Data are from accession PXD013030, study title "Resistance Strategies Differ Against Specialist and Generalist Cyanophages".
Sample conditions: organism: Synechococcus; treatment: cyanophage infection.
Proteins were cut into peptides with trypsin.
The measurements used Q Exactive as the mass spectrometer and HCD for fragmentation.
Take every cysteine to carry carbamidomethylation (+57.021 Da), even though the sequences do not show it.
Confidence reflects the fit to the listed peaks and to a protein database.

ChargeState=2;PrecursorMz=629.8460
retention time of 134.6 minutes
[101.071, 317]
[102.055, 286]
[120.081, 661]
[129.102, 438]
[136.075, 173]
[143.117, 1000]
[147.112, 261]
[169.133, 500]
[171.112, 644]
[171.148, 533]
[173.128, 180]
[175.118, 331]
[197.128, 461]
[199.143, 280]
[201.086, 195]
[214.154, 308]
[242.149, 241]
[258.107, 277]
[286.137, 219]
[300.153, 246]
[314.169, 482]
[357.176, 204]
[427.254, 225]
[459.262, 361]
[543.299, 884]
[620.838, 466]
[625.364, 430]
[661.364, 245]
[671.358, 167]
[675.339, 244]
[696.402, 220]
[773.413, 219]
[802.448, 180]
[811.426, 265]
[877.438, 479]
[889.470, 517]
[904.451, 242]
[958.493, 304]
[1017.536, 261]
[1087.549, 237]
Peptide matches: {"QLLMEQAGQLK": "fairly high"}
Molecular formula: C54H95N15O17S
Monoisotopic mass: 1257.6751 Da
Share of listed intensity explained: 21%
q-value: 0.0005
Neutral mass: 1257.677 Da
Residues whose order the peaks leave open: Q1-L2, E5-L10
Fragment matches:
[101.071, 317] (a1)
[102.055, 286] (imm. E)
[120.081, 661] (unassigned)
[129.102, 438] (y1-H2O)
[136.075, 173] (unassigned)
[143.117, 1000] (unassigned)
[147.112, 261] (y1)
[169.133, 500] (unassigned)
[171.112, 644] (unassigned)
[171.148, 533] (unassigned)
[173.128, 180] (unassigned)
[175.118, 331] (unassigned)
[197.128, 461] (unassigned)
[199.143, 280] (unassigned)
[201.086, 195] (unassigned)
[214.154, 308] (a2)
[242.149, 241] (b2)
[258.107, 277] (unassigned)
[286.137, 219] (unassigned)
[300.153, 246] (unassigned)
[314.169, 482] (unassigned)
[357.176, 204] (unassigned)
[427.254, 225] (unassigned)
[459.262, 361] (unassigned)
[543.299, 884] (unassigned)
[620.838, 466] (precursor-H2O^2)
[625.364, 430] (unassigned)
[661.364, 245] (unassigned)
[671.358, 167] (unassigned)
[675.339, 244] (unassigned)
[696.402, 220] (unassigned)
[773.413, 219] (y7)
[802.448, 180] (unassigned)
[811.426, 265] (unassigned)
[877.438, 479] (unassigned)
[889.470, 517] (unassigned)
[904.451, 242] (y8)
[958.493, 304] (unassigned)
[1017.536, 261] (y9)
[1087.549, 237] (unassigned)